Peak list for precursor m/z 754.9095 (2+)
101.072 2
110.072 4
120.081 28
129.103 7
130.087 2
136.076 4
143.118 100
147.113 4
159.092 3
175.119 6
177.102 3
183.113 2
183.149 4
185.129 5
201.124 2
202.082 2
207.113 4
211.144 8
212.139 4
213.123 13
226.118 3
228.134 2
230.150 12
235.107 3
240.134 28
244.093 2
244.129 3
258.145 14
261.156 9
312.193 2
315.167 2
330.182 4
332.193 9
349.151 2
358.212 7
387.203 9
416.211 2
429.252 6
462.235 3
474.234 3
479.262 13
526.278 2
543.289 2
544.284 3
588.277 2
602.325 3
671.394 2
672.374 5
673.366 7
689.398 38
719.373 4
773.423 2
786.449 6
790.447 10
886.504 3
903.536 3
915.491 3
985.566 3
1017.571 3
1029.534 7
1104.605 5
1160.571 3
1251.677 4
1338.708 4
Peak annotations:
y1: 147.11
y2: 261.16
y3: 332.19
y4: 479.26
y6: 689.40
y7: 790.45
y8: 903.54
y9: 1017.57
y10: 1104.61
y11: 1251.68
y12: 1338.71
b2: 258.15
b6: 719.37
y1-H2O: 129.10
y1-NH3: 130.09
y2-NH3: 244.13
y3-NH3: 315.17
y4-NH3: 462.24
y6-NH3: 672.37
y7-NH3: 773.42
y8-NH3: 886.50
b2-H2O: 240.13
b3-H2O: 387.20
b4-H2O: 474.23
b5-H2O: 588.28
a1: 143.12
a2: 230.15
PL-CO internal: 183.15
SN internal: 202.08
SF-CO internal: 207.11
PL internal: 211.14
NL internal: 228.13
SF internal: 235.11
LTP internal: 312.19
FSN internal: 349.15
PLF internal: 358.21
SNLT internal: 416.21
PLFA internal: 429.25
immonium F: 120.08
Assignment: (+57.02)-ISFSNLTPLFANK
How sure: 90%
Mods: carbamidomethylation on the N-terminus | Precursor error: +0.6 ppm | Cleavages seen: 11 of 12 | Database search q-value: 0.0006

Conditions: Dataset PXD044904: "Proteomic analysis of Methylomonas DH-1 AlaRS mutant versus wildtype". The sample under study is from Methylomonas sp. Sample conditions: strain: DH-1; material: cells; medium: nitrate mineral salts medium with 20% methane. Peptides were generated by digestion with trypsin. Fragmentation: HCD; instrument: Q Exactive Plus.